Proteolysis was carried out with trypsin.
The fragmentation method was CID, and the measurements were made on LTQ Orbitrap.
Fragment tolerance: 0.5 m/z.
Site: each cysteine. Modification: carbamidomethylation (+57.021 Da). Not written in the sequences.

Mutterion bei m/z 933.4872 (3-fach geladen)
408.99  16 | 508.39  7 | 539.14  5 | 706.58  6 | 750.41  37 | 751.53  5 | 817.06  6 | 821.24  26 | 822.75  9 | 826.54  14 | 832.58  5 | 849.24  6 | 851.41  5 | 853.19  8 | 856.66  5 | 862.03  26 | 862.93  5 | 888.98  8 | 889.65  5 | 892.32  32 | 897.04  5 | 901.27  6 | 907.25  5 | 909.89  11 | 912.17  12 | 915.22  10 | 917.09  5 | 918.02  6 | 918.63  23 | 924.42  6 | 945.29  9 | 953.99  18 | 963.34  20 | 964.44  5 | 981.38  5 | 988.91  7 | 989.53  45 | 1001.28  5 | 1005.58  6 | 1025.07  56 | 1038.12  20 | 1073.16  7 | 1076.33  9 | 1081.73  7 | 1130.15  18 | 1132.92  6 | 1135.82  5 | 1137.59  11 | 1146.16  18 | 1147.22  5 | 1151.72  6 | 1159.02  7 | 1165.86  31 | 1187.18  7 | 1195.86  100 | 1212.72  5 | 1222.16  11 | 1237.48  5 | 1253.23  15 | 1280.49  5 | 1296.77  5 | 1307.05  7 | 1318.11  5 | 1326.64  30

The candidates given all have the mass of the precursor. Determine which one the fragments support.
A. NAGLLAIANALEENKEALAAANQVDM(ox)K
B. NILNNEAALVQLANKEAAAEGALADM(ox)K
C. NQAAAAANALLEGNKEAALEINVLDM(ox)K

The answer is A, NAGLLAIANALEENKEALAAANQVDM(ox)K. The b and y ion matches total 32 for A, 5 for B and 4 for C.

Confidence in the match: 0.99
Fragment ions: y3 at 408.99, y6 at 750.41, y7 at 821.24, y8 at 892.32, y9 at 963.34, y10 at 1076.33, y16²⁺ at 888.98, y19²⁺ at 1038.12, y21²⁺ at 1130.15, y22²⁺ at 1165.86, y23²⁺ at 1222.16, y25²⁺ at 1307.05, b12 at 1151.72, b13 at 1280.49, b16²⁺ at 826.54, b17²⁺ at 862.03, b18²⁺ at 918.63, b19²⁺ at 953.99, b20²⁺ at 989.53, b21²⁺ at 1025.07, b23²⁺ at 1146.16, b24²⁺ at 1195.86, b25²⁺ at 1253.23, b26²⁺ at 1326.64, b18-NH3²⁺ or b18-H2O²⁺ at 909.89, b23-NH3²⁺ or b23-H2O²⁺ at 1137.59, y6 M+1 at 751.53, y9 M+1 at 964.44